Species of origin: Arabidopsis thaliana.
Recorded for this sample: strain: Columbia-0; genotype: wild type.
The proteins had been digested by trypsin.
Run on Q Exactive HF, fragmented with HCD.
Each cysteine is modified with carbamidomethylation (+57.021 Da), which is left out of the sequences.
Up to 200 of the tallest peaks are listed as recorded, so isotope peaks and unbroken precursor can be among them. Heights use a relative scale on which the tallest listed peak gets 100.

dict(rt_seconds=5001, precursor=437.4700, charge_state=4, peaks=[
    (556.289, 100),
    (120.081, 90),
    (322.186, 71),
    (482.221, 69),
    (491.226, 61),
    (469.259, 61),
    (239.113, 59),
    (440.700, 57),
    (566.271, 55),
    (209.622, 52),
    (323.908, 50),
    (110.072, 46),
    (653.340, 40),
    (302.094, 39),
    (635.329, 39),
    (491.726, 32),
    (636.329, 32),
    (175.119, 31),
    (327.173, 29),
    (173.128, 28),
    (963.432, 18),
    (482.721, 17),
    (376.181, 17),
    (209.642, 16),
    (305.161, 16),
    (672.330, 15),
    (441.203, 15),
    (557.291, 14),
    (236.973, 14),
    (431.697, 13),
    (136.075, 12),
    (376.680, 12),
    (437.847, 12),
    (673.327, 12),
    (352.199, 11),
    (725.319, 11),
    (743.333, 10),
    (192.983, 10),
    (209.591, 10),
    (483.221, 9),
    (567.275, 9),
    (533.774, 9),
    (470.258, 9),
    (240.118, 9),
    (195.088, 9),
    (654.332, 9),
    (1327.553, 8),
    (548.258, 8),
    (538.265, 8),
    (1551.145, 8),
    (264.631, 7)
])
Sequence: THLFHDETLPSFFR (99%)
Molecular formula: C82H115N21O22 | Theoretical neutral mass: 1745.8526 Da | Explained intensity: 69% | Measured neutral mass: 1745.851 Da
Assignments: y1 175.119; y2 322.186; y3 469.259; y4 556.289; y5 653.340; y5++ 327.173; b2 239.113; b3 352.199; b6++ 376.181; b7++ 440.700; b8++ 491.226; y2-NH3 305.161; y5-H2O 635.329; b7-H2O++ 431.697; b8-H2O 963.432; b8-H2O++ 482.221; imm. H 110.072; imm. F 120.081; b2 isotope 240.118; b6++ isotope 376.680; b7++ isotope 441.203; b8-H2O++ isotope 482.721; b8-H2O++ 2nd isotope 483.221; b8++ isotope 491.726; y4 isotope 557.291; y5-H2O isotope 636.329